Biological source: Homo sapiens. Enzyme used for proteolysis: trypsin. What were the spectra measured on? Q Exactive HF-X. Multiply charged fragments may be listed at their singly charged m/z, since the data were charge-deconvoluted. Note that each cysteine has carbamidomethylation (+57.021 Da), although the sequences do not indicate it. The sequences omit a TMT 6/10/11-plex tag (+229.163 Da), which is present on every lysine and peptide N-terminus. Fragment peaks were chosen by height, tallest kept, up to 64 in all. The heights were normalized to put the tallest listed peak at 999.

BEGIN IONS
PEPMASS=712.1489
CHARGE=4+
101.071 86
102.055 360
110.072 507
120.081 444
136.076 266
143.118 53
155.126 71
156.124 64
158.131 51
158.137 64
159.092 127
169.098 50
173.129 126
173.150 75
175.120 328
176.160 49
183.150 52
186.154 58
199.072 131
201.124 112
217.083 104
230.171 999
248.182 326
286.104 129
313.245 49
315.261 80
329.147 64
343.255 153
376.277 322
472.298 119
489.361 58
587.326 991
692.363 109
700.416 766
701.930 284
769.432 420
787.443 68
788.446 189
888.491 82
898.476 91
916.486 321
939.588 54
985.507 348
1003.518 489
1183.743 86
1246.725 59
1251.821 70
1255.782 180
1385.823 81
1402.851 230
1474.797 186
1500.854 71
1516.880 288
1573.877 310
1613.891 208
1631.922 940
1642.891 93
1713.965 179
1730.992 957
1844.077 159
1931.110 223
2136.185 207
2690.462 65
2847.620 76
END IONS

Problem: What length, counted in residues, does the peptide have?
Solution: 18 residues in total.

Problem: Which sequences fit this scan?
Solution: LEDLSESIVNDFAYMKKR
Posterior probability: 0.99

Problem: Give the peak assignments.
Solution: immonium E = 102.06 | immonium F = 120.08 | immonium Y = 136.08 | y1 = 175.12 | tag ion = 230.17 | a1 = 315.26 | int VND = 329.15 | b1 = 343.26 | b2 = 472.30 | b3 = 587.33 | b4 = 700.42 | b5-H2O = 769.43 | b5 = 787.44 | a6 = 888.49 | b6-H2O = 898.48 | b6 = 916.49 | b7-H2O = 985.51 | b7 = 1003.52 | y5 = 1183.74 | y8 = 1516.88 | y9-NH3 = 1613.89

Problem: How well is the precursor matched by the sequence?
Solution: Theoretical m/z 712.1489; mass error 0.0 ppm.